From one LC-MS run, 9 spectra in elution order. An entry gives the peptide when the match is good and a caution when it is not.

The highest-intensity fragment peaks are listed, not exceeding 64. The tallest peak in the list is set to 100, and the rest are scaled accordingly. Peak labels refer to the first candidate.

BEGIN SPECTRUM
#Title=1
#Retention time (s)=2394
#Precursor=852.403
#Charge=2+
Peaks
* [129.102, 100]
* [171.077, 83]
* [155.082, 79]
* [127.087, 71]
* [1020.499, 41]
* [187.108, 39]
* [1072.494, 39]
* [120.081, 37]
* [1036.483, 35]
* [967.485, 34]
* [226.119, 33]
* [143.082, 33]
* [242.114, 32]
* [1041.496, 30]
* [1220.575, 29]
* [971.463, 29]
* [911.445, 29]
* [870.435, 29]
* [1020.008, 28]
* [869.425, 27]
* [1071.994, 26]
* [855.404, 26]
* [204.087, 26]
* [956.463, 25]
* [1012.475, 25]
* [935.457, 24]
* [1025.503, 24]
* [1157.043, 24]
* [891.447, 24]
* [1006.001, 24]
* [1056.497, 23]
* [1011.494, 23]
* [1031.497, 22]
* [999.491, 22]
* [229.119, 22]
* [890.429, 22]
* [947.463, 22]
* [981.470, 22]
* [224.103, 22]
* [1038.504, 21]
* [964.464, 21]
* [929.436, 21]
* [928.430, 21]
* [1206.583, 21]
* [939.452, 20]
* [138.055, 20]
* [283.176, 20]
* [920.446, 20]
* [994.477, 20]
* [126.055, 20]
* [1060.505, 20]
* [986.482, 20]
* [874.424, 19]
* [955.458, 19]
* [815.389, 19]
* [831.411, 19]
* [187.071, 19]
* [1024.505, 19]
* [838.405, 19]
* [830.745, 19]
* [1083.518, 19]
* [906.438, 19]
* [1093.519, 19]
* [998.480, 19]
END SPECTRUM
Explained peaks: -
Putative peptide: no reliable match

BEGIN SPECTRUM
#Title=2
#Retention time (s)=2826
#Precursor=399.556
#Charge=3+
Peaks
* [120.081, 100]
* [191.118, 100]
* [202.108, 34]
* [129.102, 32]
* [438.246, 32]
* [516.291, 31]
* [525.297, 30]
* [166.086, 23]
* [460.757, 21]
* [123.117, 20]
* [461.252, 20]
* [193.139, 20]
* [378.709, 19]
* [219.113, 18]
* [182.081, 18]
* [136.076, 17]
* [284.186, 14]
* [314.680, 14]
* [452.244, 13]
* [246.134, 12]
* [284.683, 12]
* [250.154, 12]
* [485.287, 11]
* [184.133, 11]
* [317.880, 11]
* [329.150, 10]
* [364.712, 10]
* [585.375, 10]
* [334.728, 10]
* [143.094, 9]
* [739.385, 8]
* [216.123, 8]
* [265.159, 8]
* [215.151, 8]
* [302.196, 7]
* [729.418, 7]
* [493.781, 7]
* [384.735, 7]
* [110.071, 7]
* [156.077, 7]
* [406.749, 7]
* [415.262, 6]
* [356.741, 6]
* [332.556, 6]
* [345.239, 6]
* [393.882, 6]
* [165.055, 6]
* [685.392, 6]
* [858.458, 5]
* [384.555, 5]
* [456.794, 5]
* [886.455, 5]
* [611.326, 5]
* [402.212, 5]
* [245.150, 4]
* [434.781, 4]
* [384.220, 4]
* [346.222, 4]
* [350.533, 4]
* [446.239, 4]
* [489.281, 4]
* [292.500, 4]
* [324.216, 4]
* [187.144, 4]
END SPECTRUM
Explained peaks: 120.081 is imm(F), 166.086 is y1, 314.680 is b5 2+, 378.709 is b6 2+, 393.882 is precursor-NH3 3+, 452.244 is b7 2+, 516.291 is b8 2+, 611.326 is b5-NH3, 739.385 is b6-NH3, 886.455 is b7-NH3
Putative peptide: SDRLRQFKF
Match confidence: strong, 90%
Not ruled out: -
Protein match: Nuclear pore complex protein Nup205 (NUP205, Q92621); Taxon: Homo sapiens; Order taken from the database: S1-R5

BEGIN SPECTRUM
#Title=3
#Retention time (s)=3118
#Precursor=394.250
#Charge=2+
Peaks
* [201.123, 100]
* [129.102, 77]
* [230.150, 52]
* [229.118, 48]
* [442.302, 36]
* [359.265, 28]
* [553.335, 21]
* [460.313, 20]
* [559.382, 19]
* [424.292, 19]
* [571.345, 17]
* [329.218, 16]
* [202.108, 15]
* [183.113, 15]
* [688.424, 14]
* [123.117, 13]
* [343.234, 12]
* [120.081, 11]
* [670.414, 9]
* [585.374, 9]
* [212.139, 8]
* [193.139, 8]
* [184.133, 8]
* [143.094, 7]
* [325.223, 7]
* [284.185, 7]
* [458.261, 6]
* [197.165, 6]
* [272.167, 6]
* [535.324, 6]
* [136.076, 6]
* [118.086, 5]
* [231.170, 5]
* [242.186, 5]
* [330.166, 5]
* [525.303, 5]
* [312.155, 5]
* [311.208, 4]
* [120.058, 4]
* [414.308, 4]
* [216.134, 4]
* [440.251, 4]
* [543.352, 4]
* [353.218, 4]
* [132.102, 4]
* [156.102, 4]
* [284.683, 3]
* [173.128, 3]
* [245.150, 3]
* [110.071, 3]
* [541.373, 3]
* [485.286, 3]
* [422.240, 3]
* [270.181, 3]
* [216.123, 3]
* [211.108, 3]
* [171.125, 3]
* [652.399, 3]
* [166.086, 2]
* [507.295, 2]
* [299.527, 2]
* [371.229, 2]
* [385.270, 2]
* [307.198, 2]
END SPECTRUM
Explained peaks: 118.086 is y1, 242.186 is a3, 270.181 is b3, 343.234 is a4, 353.218 is b4-H2O, 371.229 is b4, 440.251 is b5-H2O, 458.261 is b5, 543.352 is a6, 553.335 is b6-H2O, 571.345 is b6, 652.399 is b7-H2O, 670.414 is b7, 688.424 is y7
Putative peptide: VVATSLVV
Match confidence: strong, 90%
Not ruled out: VEVTKLV (very weak, 5%)
Protein match: Transmembrane protease serine 9 (TMPRSS9, Q7Z410); Taxon: Homo sapiens; Order taken from the database: V2-A3

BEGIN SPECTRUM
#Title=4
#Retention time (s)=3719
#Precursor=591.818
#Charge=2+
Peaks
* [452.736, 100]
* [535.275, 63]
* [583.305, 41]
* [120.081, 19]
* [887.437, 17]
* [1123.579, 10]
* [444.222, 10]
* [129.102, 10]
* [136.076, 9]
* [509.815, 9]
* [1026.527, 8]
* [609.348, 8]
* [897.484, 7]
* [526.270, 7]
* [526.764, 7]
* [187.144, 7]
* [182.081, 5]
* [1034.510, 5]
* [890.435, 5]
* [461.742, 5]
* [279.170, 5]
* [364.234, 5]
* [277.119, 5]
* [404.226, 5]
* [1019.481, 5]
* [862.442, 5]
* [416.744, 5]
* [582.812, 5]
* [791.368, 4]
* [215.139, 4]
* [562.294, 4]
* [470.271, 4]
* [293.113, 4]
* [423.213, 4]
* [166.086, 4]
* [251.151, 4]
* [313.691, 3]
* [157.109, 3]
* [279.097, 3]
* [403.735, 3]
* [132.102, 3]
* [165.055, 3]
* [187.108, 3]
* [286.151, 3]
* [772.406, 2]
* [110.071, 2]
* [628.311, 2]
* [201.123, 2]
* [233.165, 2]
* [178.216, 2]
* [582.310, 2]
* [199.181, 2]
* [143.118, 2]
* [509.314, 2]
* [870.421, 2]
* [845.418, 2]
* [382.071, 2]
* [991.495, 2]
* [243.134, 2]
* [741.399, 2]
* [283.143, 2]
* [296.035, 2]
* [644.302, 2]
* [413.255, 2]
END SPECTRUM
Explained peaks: 120.081 is imm(F), 132.102 is y1, 136.076 is imm(Y), 279.097 is internal YD, 279.170 is y2, 286.151 is b2, 313.691 is b5 2+, 444.222 is b7-NH3 2+, 452.736 is b7 2+, 470.271 is b4, 526.270 is b8 2+, 582.812 is precursor-H2O 2+, 583.305 is precursor-NH3 2+, 609.348 is b5-NH3, 772.406 is b6-NH3, 887.437 is b7-NH3, 897.484 is y7, 1026.527 is y8, 1034.510 is b8-NH3
Putative peptide: REALRYDFL
Match confidence: strong, 95%
Not ruled out: -
Protein match: Solute carrier family 12 member 8 (SLC12A8, A0AV02); Taxon: Homo sapiens; Order taken from the database: A3-L4, Y6-D7

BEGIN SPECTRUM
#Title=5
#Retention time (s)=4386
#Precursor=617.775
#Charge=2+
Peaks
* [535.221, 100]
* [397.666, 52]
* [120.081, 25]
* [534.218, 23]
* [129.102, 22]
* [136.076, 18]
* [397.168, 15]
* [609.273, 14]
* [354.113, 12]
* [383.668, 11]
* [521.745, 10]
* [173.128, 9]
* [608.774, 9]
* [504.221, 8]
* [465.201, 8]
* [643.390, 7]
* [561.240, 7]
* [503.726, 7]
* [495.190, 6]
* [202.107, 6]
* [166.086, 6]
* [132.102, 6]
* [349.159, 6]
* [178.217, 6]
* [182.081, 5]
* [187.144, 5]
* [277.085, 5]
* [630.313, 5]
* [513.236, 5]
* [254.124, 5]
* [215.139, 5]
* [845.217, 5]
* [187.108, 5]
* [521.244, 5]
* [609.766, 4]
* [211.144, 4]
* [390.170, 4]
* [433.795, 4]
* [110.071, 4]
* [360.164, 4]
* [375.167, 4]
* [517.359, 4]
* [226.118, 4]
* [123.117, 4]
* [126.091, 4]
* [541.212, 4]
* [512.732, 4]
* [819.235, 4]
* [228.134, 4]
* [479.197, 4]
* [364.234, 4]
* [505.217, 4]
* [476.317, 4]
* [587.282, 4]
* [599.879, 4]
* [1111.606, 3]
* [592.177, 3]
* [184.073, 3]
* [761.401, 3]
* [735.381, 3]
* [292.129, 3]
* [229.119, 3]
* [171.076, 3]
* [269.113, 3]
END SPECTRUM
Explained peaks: -
Putative peptide: unassigned

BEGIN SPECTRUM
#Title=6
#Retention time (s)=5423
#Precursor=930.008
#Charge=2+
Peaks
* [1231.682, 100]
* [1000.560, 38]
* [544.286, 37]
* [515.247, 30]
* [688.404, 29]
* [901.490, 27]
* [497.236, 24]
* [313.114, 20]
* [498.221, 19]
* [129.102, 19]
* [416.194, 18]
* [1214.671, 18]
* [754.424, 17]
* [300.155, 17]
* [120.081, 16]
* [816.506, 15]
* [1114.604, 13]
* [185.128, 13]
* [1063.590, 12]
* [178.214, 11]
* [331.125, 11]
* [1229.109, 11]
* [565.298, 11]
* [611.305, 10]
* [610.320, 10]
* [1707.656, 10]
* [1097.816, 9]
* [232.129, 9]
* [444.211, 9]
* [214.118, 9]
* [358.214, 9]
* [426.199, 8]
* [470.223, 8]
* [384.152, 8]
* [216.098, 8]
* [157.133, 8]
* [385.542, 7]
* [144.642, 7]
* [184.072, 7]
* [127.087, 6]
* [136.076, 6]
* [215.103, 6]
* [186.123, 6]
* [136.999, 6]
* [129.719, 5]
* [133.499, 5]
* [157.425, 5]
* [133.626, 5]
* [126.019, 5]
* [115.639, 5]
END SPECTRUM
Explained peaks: -
Putative peptide: no peptide assigned

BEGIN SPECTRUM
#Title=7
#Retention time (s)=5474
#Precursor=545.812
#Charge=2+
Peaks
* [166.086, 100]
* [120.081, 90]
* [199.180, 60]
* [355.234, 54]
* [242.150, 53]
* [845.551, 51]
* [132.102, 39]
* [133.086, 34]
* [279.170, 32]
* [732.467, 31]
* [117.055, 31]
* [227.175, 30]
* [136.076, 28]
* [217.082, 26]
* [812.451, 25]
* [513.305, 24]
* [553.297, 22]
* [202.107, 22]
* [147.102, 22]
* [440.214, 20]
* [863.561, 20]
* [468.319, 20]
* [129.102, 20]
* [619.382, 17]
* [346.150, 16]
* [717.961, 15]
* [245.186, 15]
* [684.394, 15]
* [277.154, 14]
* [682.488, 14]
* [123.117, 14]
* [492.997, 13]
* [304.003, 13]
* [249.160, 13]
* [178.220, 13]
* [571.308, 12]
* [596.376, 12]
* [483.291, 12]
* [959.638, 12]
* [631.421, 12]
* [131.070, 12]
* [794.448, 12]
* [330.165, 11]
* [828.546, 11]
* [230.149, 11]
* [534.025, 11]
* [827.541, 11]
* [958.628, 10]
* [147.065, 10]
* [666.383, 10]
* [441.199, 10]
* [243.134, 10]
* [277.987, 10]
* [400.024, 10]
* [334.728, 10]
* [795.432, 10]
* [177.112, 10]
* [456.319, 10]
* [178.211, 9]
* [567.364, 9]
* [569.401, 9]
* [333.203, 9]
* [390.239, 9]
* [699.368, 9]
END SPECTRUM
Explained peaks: 120.081 is imm(F), 166.086 is y1, 242.150 is b2, 279.170 is y2, 330.165 is internal SEL, 355.234 is b3, 468.319 is b4, 483.291 is internal QLLQ, 596.376 is b5, 666.383 is b6-NH3, 794.448 is b7-H2O, 795.432 is b7-NH3, 812.451 is b7
Putative peptide: IQLLQSELF
Match confidence: strong, 95%
Not ruled out: -
Protein match: Eukaryotic translation initiation factor 2-alpha kinase 1 (EIF2AK1, Q9BQI3); Taxon: Homo sapiens; Order taken from the database: I1-Q2, S6-E7

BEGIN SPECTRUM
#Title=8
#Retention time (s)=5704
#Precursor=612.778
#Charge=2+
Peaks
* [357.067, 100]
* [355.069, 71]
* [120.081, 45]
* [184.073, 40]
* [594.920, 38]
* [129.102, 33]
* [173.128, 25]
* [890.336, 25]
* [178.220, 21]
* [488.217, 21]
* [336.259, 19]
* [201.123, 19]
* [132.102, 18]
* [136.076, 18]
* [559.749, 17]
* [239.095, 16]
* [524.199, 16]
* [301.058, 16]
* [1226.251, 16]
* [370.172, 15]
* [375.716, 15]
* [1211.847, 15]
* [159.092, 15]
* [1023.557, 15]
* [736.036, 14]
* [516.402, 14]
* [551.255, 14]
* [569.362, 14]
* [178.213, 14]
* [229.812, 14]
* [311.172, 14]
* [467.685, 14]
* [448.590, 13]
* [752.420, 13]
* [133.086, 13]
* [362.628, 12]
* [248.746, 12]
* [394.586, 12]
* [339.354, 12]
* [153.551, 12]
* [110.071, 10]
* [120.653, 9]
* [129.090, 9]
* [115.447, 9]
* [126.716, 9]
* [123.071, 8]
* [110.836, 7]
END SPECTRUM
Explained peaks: -
Putative peptide: no confident match

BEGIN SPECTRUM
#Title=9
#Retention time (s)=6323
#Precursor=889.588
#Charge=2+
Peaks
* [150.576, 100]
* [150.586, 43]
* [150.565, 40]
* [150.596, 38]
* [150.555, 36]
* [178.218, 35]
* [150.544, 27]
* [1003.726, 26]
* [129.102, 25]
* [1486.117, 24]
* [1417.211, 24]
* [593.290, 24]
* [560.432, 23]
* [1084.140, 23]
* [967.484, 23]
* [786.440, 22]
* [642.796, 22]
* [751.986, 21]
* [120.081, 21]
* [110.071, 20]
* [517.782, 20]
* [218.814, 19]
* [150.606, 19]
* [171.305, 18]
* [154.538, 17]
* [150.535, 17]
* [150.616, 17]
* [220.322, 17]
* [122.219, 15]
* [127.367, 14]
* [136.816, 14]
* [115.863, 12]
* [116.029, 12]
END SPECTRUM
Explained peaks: -
Putative peptide: no reliable match

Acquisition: This sample is of Homo sapiens origin. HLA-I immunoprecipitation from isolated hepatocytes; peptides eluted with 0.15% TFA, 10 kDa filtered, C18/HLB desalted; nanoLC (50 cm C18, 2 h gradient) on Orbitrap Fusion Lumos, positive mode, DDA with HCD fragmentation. The sample: extract: HLA-I bound peptides (immunoprecipitation). Which protease was used? None; the peptides were measured undigested. Measured on Orbitrap Fusion Lumos (HCD).